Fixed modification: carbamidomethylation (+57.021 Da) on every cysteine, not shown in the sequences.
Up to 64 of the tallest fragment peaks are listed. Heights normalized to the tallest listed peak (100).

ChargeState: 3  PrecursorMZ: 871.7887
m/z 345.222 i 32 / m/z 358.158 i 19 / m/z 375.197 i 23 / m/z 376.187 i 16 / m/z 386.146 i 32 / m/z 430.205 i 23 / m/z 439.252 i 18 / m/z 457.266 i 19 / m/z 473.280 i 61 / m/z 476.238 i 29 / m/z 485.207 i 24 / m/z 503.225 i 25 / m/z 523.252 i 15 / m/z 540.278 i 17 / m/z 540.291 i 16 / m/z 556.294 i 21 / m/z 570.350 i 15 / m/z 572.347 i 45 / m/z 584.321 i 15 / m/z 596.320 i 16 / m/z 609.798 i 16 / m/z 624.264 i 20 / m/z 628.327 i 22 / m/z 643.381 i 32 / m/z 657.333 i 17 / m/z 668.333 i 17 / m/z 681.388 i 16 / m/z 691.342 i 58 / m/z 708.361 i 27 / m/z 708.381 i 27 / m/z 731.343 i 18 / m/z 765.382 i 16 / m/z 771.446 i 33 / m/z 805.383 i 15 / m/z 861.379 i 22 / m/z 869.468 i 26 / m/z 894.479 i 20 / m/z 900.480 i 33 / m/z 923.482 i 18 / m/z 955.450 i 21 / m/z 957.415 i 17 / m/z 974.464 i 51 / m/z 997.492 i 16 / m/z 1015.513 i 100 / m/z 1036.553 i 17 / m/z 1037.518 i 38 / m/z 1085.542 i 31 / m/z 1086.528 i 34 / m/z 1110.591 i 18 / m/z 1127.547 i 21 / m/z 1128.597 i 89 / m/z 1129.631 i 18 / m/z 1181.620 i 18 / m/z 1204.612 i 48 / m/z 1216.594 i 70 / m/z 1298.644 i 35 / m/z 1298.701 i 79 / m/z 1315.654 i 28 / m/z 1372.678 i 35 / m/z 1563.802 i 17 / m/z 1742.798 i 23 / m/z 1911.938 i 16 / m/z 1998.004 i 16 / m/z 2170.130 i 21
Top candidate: SMGGAVSAAELLEVGILDEQAVQGLR (confidence 99%)
PTMs: none
Chemical formula: C111H189N31O39S
Monoisotopic mass: 2612.3480 Da
Intensity explained: 46%
From protein: Epiplakin (EPPK1, P58107)
Location: 237-262
Neutral mass: 2612.344 Da
Residues whose order the peaks leave open: S1-V6, S7-E10, L12-E13, G24-R26
Annotated peaks:
m/z 345.222 i 32 assignment y3 / m/z 358.158 i 19 assignment internal LDE / m/z 375.197 i 23 assignment unassigned / m/z 376.187 i 16 assignment unassigned / m/z 386.146 i 32 assignment b5-18 / m/z 430.205 i 23 assignment unassigned / m/z 439.252 i 18 assignment unassigned / m/z 457.266 i 19 assignment unassigned / m/z 473.280 i 61 assignment y4 / m/z 476.238 i 29 assignment unassigned / m/z 485.207 i 24 assignment unassigned / m/z 503.225 i 25 assignment b6 / m/z 523.252 i 15 assignment unassigned / m/z 540.278 i 17 assignment unassigned / m/z 540.291 i 16 assignment unassigned / m/z 556.294 i 21 assignment y10-17^2 / m/z 570.350 i 15 assignment unassigned / m/z 572.347 i 45 assignment y5 / m/z 584.321 i 15 assignment unassigned / m/z 596.320 i 16 assignment unassigned / m/z 609.798 i 16 assignment unassigned / m/z 624.264 i 20 assignment unassigned / m/z 628.327 i 22 assignment unassigned / m/z 643.381 i 32 assignment y6 / m/z 657.333 i 17 assignment unassigned / m/z 668.333 i 17 assignment unassigned / m/z 681.388 i 16 assignment unassigned / m/z 691.342 i 58 assignment unassigned / m/z 708.361 i 27 assignment unassigned / m/z 708.381 i 27 assignment unassigned / m/z 731.343 i 18 assignment unassigned / m/z 765.382 i 16 assignment unassigned / m/z 771.446 i 33 assignment y7 / m/z 805.383 i 15 assignment unassigned / m/z 861.379 i 22 assignment b10 / m/z 869.468 i 26 assignment unassigned / m/z 894.479 i 20 assignment unassigned / m/z 900.480 i 33 assignment y8 / m/z 923.482 i 18 assignment unassigned / m/z 955.450 i 21 assignment unassigned / m/z 957.415 i 17 assignment unassigned / m/z 974.464 i 51 assignment b11 / m/z 997.492 i 16 assignment y9-18 / m/z 1015.513 i 100 assignment y9 / m/z 1036.553 i 17 assignment unassigned / m/z 1037.518 i 38 assignment unassigned / m/z 1085.542 i 31 assignment unassigned / m/z 1086.528 i 34 assignment unassigned / m/z 1110.591 i 18 assignment y10-18 / m/z 1127.547 i 21 assignment unassigned / m/z 1128.597 i 89 assignment y10 / m/z 1129.631 i 18 assignment unassigned / m/z 1181.620 i 18 assignment unassigned / m/z 1204.612 i 48 assignment unassigned / m/z 1216.594 i 70 assignment b13 / m/z 1298.644 i 35 assignment unassigned / m/z 1298.701 i 79 assignment y12 / m/z 1315.654 i 28 assignment b14 / m/z 1372.678 i 35 assignment b15 / m/z 1563.802 i 17 assignment unassigned / m/z 1742.798 i 23 assignment unassigned / m/z 1911.938 i 16 assignment unassigned / m/z 1998.004 i 16 assignment unassigned / m/z 2170.130 i 21 assignment unassigned

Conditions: Organism: Homo sapiens. Protease: trypsin.